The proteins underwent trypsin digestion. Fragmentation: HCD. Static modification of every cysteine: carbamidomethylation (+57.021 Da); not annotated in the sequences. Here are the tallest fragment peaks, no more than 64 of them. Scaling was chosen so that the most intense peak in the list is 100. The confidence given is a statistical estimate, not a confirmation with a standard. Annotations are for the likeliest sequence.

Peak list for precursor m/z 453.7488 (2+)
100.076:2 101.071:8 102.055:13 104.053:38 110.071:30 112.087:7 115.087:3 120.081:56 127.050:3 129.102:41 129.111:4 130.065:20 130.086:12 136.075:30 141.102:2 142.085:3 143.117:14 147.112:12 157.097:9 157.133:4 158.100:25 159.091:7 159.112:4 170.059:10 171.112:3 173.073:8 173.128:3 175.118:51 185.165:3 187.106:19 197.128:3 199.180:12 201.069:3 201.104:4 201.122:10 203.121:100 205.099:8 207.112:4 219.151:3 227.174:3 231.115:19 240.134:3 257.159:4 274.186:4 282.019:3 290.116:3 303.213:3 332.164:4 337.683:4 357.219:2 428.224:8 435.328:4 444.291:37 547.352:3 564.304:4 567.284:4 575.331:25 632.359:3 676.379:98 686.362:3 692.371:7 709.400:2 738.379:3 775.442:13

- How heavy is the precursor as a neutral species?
  Mass (neutral) 905.483 Da, computed as (m/z − 1.00728) × 2.

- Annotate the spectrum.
  104.05 = imm M | 112.09 = imm R-17 | 143.12 = int GI-28 | 171.11 = int GI | 173.13 = int VT-28 | 175.12 = y1 | 201.12 = int VT | 203.12 = a2 | 231.12 = b2 | 257.16 = y2-17 | 274.19 = y2 | 290.12 = int TMG | 332.16 = b3 | 444.29 = y4 | 575.33 = y5 | 676.38 = y6 | 775.44 = y7

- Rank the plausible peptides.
  1) MVTMGIVR | high

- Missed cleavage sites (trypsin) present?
  There are none.